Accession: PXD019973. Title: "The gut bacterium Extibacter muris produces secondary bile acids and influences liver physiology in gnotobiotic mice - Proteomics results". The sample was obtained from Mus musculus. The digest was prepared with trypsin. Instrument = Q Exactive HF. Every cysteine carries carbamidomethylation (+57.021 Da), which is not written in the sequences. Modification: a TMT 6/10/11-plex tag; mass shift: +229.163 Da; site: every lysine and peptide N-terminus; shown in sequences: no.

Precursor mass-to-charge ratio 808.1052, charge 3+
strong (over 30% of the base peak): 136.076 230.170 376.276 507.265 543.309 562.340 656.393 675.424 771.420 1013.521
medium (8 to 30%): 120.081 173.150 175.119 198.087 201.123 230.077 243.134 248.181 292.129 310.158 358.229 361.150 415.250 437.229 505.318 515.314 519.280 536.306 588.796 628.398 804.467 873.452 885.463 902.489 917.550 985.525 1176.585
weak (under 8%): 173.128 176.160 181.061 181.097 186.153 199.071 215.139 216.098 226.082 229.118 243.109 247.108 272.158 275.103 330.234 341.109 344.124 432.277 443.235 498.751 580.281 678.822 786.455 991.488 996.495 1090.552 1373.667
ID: QGQIDNQYQSLLELGEK via the M+1 peak (90%)
Calculated mass: 2420.2953 Da | Intensity explained: 72% | Cleavages seen: 14 of 16 | Order taken from the database: Q9-L11
Interpreted peaks: y3 562.340, intact tag 230.170, b3 543.309, y1 376.276, imm(Y) 136.076, b7 1013.521, b5 771.420, b4 656.393, y4 675.424, b6 885.463, y2 505.318, y5 804.467, b1 358.229, b8 1176.585, internal QS-H2O 198.087, y6 917.550, a3 515.314, b2 415.250, internal QY 292.129, internal DN 230.077, a7 985.525, internal LE 243.134, a4 628.398, internal SL 201.123, internal ID 229.118, internal SL-CO 173.128, internal QS 216.098, b10-H2O 1373.667, b7-NH3 996.495, y5-H2O 786.455, internal NQ 243.109, internal LE-CO 215.139, a1 330.234